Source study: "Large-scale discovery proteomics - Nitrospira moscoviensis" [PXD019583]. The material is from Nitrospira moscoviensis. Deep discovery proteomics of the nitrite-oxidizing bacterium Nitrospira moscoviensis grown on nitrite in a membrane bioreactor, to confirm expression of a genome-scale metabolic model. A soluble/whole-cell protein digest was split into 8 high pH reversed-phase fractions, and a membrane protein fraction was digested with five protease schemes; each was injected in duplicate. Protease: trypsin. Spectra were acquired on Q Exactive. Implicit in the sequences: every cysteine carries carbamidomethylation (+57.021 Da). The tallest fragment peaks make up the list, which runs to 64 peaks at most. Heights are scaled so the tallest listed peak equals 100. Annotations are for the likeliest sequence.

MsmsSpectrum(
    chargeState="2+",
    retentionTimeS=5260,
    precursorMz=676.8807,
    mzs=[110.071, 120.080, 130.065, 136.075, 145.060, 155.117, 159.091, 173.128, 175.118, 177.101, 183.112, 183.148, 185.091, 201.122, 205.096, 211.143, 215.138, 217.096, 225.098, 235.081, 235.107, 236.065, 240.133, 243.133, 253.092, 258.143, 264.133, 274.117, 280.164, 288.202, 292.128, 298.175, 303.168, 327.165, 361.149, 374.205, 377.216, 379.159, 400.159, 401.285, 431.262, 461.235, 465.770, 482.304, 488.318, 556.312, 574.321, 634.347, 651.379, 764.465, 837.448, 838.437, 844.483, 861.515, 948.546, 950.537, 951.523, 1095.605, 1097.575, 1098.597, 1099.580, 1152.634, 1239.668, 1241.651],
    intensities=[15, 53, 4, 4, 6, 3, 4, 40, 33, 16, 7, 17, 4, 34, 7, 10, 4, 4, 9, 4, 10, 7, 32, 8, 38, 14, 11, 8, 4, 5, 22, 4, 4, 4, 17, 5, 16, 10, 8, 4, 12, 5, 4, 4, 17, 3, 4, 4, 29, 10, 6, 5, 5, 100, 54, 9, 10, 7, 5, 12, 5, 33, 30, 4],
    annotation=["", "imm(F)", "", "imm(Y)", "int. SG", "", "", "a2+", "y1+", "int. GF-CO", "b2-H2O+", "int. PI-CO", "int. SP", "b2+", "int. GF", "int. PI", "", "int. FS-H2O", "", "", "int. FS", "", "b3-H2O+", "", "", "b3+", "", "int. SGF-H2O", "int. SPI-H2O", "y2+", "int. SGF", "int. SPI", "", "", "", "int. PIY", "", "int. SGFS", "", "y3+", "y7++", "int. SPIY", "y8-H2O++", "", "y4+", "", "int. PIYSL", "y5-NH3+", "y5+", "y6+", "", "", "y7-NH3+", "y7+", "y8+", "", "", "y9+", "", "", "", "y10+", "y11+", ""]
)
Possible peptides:
- ISGFSPIYSLLR | 99%
Formula: C64H101N15O17
Precursor error: -2.3 ppm
Explained intensity: 75%
Cleavages seen: 11 of 11
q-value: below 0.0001
Protein: AmmeMemoRadiSam system protein B (NITMOv2_3296, A0A0K2GFQ7)
Protein's organism: Nitrospira moscoviensis
Measured neutral mass: 1351.747 Da
Residues whose order the peaks leave open: none